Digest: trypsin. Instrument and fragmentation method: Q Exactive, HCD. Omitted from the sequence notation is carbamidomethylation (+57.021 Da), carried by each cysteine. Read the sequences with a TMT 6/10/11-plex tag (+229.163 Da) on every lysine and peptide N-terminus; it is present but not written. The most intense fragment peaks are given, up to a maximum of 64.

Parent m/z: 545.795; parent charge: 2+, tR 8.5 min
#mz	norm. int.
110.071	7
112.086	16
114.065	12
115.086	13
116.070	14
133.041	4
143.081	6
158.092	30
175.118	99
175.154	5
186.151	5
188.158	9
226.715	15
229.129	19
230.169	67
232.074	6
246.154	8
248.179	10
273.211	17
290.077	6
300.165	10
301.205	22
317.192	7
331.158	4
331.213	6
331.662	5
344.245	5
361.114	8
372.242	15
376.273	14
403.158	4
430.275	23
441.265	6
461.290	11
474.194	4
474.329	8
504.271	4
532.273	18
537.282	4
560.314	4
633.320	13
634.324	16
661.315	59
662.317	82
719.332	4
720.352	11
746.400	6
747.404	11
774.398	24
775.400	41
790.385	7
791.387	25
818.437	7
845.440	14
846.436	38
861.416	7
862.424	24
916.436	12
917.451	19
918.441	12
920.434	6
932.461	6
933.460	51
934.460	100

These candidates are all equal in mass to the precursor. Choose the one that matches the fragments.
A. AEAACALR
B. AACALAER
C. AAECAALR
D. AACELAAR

AACELAAR, candidate D.

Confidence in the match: almost certain
Peak annotations:
Imm-R-NH3	112.086
Imm-C(cam)	133.041
y1-NH3	158.092
y1	175.118
y2-NH3	229.129
whole tag	230.169
y2	246.154
a1	273.211
y3-NH3	300.165
b1	301.205
y3	317.192
a2	344.245
int ACE	361.114
b2	372.242
int CEL	403.158
y4	430.275
int ACEL	474.194
b3	532.273
p-NH3²⁺	537.282
a4	633.320
b4	661.315
a5	746.400
b5	774.398
y7	790.385
b6	845.440